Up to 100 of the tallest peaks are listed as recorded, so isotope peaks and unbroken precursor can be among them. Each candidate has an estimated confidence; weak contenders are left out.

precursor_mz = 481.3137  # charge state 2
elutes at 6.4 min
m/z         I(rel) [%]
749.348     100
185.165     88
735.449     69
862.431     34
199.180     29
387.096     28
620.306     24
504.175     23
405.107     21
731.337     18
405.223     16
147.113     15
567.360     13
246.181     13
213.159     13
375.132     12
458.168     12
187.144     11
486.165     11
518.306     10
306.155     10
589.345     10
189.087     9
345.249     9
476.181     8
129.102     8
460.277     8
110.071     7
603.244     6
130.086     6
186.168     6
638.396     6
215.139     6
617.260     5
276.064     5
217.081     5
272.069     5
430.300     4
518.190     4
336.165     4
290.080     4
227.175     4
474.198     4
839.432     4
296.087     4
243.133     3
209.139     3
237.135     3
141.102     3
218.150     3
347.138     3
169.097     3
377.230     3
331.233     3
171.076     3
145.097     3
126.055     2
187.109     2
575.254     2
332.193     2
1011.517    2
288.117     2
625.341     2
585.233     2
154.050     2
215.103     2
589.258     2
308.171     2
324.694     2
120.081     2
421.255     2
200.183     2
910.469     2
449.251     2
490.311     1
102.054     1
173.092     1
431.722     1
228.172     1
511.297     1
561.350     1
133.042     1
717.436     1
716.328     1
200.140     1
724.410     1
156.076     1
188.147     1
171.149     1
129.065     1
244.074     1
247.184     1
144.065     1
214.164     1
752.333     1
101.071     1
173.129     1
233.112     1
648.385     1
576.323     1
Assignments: y1 at 147.113, y2 at 218.150, y3 at 331.233, y4 at 430.300, y5 at 567.360, y6 at 638.396, y7 at 735.449, b2 at 227.175, y1-H2O at 129.102, y1-NH3 at 130.086, y2-H2O at 200.140, a2 at 199.180, internal-PAH at 306.155, internal-AHV at 308.171, internal-PAHV at 405.223, internal-AHVI at 421.255, internal-PAHVI at 518.306, internal-PAHVIA at 589.345, H immonium at 110.071, a2 M+1 at 200.183
Top hit: IIPAHVIAK
Estimated probability: 99%
Modified residues: none; Formula: C46H80N12O10; Precursor mass error: +0.8 ppm; Matched intensity: 27%; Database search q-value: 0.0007; Measured neutral mass: 960.613 Da; Residues the ladder does not order: none

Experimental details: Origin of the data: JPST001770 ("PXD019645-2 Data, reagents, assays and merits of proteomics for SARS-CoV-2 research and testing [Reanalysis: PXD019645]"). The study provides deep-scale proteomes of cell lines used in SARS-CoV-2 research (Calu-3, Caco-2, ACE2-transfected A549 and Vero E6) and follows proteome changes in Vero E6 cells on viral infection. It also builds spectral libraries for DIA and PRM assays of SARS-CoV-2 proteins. The protease used was trypsin. Instrument = Orbitrap Fusion Lumos.